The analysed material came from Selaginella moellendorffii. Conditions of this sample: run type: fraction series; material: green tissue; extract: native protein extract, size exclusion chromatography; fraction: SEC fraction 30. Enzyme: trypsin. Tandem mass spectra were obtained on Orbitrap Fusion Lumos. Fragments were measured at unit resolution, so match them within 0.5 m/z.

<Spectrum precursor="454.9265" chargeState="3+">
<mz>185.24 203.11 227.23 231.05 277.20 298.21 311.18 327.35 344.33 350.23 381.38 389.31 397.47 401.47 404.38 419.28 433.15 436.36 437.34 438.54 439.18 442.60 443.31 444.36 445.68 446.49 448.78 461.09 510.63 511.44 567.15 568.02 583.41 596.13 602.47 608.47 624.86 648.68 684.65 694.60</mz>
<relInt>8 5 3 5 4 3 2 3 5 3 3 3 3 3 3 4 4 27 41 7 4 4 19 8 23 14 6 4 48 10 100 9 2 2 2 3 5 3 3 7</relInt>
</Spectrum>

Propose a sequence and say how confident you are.
* DDLVLLVVDPHK (0.99)

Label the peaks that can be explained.
231.05: b2
344.33: b3
381.38: y3
404.38: y7++
443.31: b4
444.36: b4 M+1
461.09: y8++
510.63: y9++
567.15: y10++
694.60: y6

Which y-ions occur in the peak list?
y3, y6, y7, y8, y9 and y10.